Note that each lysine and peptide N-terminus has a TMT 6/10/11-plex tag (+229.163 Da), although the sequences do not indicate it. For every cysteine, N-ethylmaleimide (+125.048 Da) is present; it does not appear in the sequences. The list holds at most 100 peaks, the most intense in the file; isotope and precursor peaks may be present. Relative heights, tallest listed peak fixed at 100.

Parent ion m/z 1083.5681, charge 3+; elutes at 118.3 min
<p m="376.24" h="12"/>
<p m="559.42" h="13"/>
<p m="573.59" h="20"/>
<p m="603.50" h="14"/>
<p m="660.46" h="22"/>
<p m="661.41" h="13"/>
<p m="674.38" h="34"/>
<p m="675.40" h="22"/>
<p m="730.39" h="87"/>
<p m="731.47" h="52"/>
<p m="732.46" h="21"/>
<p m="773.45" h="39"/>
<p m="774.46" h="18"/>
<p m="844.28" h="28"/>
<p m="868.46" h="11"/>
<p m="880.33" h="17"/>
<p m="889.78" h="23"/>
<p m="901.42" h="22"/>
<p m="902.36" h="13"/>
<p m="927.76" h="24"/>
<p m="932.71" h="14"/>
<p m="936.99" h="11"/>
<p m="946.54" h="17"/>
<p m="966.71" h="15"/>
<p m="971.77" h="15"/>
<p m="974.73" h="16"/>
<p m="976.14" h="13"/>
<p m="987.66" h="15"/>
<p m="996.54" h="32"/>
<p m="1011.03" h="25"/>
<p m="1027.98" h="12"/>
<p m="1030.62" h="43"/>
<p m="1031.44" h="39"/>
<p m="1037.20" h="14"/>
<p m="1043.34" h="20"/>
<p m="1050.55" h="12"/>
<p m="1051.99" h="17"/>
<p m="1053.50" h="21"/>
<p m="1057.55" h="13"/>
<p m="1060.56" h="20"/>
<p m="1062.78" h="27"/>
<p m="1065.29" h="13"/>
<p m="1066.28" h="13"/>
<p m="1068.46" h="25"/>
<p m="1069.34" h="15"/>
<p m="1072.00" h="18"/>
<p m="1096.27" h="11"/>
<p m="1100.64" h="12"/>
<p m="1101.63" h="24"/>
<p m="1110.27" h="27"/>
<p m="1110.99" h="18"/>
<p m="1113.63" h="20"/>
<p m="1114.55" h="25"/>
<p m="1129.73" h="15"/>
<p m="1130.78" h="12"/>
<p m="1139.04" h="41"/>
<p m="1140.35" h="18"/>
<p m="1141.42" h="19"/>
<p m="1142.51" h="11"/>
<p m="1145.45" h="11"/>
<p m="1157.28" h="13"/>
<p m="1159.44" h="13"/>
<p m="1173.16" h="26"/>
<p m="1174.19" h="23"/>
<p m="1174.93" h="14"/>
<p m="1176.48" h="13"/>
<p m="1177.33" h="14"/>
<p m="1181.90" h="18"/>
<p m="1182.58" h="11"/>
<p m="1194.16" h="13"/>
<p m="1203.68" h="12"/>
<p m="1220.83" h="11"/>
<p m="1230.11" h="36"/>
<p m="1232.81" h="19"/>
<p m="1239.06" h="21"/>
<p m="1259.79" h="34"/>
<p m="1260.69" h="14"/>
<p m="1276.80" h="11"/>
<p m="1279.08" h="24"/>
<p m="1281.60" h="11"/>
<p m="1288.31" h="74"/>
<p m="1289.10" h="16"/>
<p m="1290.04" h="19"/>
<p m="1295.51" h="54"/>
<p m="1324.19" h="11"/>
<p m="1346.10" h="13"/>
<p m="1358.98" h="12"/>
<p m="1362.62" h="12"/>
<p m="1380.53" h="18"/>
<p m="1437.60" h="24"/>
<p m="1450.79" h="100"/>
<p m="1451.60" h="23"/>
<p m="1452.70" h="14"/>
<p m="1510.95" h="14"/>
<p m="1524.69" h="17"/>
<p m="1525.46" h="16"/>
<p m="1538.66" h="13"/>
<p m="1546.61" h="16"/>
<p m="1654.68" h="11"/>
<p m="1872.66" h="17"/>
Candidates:
1. ITN(+0.98)DAREDEMEENLTQVGSILGNLK: fairly confident
Mods: deamidation on N3; Elemental formula: C131[13C]8H232N34[15N]2O50S; Theoretical neutral mass: 3247.6648 Da; Precursor error: +5.4 ppm; Share of listed intensity explained: 31%; Cleavages seen: 14 of 24; Protein: Synaptosomal-associated protein 23 (Snap23, O09044); Protein's organism: Mus musculus; Order not shown by the fragments: I1-N3, A5-R6, E7-D8, E9-N13, V17-S19
Ion assignments: y1+ = 376.24, y3+ = 603.50, y4+ = 660.46, y5+ = 773.45, y9+ = 1129.73, y11+ = 1358.98, y19++ = 1174.93, y21++ = 1288.31, y22++ = 1346.10, b3+ = 559.42, b4+ = 674.38, b6+ = 901.42, b8+ = 1145.45, b13++ = 889.78, b15++ = 996.54, b16++ = 1060.56, b19++ = 1181.90, b20++ = 1239.06, b21++ = 1295.51, b23++ = 1380.53, b24++ = 1437.60, b19-H2O++ = 1173.16, y8+ or b7+ = 1030.62, y18++ or b17++ = 1110.27, y5+ 13C = 774.46, b6+ 13C = 902.36, y9+ 13C = 1130.78

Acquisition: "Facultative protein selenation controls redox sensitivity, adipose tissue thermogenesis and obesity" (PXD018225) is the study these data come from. The biological material was derived from Mus musculus. Protease used: trypsin. Spectra were acquired by CID fragmentation; the instrument was LTQ Orbitrap Velos. Fragment tolerance: 0.5 m/z.